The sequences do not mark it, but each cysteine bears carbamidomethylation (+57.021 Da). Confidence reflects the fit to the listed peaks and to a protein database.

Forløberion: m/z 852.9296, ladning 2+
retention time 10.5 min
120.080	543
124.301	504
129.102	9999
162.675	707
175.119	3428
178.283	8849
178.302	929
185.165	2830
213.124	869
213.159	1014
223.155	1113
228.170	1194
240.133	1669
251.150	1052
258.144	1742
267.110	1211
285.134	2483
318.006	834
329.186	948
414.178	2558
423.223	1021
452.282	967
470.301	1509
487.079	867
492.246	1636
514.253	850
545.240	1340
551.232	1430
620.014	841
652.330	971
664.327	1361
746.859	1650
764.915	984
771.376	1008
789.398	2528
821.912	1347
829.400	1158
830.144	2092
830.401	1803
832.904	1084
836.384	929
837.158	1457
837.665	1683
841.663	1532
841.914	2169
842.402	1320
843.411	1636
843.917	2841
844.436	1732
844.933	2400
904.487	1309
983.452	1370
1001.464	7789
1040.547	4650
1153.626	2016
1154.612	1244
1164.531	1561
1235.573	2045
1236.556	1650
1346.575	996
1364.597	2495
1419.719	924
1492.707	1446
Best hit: IVKEAYPDHTQFEK [90%]
Elemental formula: C78H117N19O24 | Share of listed intensity explained: 43% | Cleavages seen: 8 of 13 | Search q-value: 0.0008 | Protein match: Thymocyte nuclear protein 1 (Thyn1, Q91YJ3) | Species: Mus musculus | Observed mass: 1703.845 Da
Labelled peaks:
| m/z | ion |
|---|---|
| 129.102 | y1-H2O |
| 1001.464 | y8 |
| 843.917 | prec-H2O++ |
| 185.165 | a2 |
| 789.398 | y6 |
| 1364.597 | y11 |
| 844.933 | prec-NH3++ isotope |
| 1235.573 | y10 |
| 258.144 | y2-H2O |
| 844.436 | prec-NH3++ |
| 746.859 | y12++ |
| 492.246 | internal KEAY |
| 1164.531 | y9 |
| 470.301 | b4 |
| 1492.707 | y12 |
| 983.452 | y8-H2O |
| 423.223 | y3 |
| 213.159 | b2 |
| 771.376 | y6-H2O |
| 652.330 | y5 |
| 452.282 | b4-H2O |
| 120.080 | F immonium |

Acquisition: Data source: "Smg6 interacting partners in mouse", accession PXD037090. Material from Mus musculus was analysed. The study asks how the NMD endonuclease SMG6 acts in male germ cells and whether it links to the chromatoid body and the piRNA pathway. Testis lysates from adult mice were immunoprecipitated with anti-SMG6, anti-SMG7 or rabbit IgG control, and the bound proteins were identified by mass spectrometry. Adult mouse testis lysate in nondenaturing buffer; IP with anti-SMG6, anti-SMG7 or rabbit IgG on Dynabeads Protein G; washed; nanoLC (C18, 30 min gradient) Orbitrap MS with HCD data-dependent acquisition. Conditions of this sample: material: chromatoid body from testis; genotype: Smg6 germ-cell conditional knockout (Ngn3-Cre); extract: DDX4 immunoprecipitation (chromatoid body isolation). The proteins had been digested by trypsin. The spectra come from LTQ Orbitrap Elite, and fragmentation was by HCD.